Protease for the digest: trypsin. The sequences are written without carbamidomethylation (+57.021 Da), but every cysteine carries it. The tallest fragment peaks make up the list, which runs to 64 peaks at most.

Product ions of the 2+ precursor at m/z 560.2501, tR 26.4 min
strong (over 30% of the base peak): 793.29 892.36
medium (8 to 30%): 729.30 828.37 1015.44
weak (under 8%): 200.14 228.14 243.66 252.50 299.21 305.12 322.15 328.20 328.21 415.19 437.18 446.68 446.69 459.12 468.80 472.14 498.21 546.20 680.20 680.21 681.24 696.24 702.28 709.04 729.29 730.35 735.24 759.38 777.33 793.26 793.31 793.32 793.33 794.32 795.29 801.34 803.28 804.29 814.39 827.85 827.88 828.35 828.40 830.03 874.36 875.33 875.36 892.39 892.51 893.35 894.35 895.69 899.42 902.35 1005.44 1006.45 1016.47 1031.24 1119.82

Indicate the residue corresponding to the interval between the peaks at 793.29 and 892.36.
The two peaks differ by 99.07; this matches valine (V), residue mass 99.07.

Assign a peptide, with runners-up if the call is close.
NIVLY[Phospho]DM[Oxidation]R (confidence 99%)

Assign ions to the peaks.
[(892.36, "y6+"), (793.29, "y5+"), (729.30, "y5-CH4SO+"), (472.14, "internal LY[Phospho]D"), (446.69, "y6++"), (680.21, "y4+"), (299.21, "a3+"), (875.33, "y6-NH3+"), (200.14, "a2+"), (874.36, "y6-H2O+"), (322.15, "y2+"), (437.18, "y3+"), (305.12, "y2-NH3+"), (1005.44, "y7+")]

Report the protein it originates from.
DDB1- and CUL4-associated factor 13 (DCAF13, Q9NV06), residues 220 to 227.